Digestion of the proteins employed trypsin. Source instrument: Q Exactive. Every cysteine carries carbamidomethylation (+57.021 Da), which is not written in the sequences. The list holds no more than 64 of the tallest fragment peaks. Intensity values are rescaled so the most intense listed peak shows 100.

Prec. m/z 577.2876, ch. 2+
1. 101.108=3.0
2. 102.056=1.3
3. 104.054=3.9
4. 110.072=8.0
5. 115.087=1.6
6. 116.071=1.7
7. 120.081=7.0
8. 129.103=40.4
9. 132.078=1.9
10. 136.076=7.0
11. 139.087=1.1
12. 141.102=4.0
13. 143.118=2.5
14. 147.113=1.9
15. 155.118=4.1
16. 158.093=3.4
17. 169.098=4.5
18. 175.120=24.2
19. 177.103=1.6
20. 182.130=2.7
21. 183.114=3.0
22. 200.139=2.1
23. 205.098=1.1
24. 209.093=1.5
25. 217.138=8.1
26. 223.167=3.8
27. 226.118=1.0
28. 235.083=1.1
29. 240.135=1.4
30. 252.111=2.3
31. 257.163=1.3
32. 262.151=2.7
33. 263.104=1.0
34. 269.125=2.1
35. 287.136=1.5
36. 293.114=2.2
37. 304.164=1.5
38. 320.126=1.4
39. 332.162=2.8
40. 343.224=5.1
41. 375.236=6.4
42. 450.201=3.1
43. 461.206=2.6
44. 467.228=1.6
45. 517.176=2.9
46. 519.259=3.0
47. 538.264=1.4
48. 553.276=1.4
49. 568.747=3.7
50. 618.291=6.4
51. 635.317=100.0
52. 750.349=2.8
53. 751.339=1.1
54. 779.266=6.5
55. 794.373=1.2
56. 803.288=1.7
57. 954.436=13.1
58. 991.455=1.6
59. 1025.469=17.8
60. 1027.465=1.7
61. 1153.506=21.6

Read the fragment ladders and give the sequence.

The precursor m/z of 577.2876 at charge 2+ translates to a neutral mass of 1152.561 Da.

The y series goes from the C-terminus, and its starting value is water plus a proton (19.018):
y1 175.120: +156.102 = R
y2 304.164: +129.044 = E
y3 467.228: +163.064 = Y
y4 538.264: +71.036 = A
y5 635.317: +97.053 = P
y6 750.349: +115.032 = D
y8 954.436: +204.087 = possibly F + G
y9 1025.469: +71.033 = A
MH+ minus the last y ion: 128.10 = K

b series, read from the N-terminus, beginning at a proton (1.007):
b2 200.139: +199.132 = possibly A + K
b3 257.163: +57.024 = G
b5 519.259: +262.096 = possibly D + F, or M + M

Across the two ladders, b 257.163 to the complement of y 750.349: 147.06 = F

Matched peptide: KAGFDPAYER. Calculated mass: 1152.556 Da.

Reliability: 0.99
Interpreted peaks: 101.108 -> a1 | 102.056 -> Imm-E | 120.081 -> Imm-F | 136.076 -> Imm-Y | 141.102 -> PA-CO internal | 158.093 -> y1-NH3 | 169.098 -> PA internal | 175.120 -> y1 | 177.103 -> GF-CO internal | 182.130 -> b2-H2O | 183.114 -> b2-NH3 | 200.139 -> b2 | 205.098 -> GF internal | 240.135 -> b3-NH3 | 257.163 -> b3 | 263.104 -> FD internal | 287.136 -> y2-NH3 | 293.114 -> YE internal | 304.164 -> y2 | 320.126 -> GFD internal | 332.162 -> PAY internal | 450.201 -> y3-NH3 | 461.206 -> PAYE internal | 467.228 -> y3 | 519.259 -> b5 | 538.264 -> y4 | 618.291 -> y5-NH3 | 635.317 -> y5 | 750.349 -> y6 | 954.436 -> y8 | 1025.469 -> y9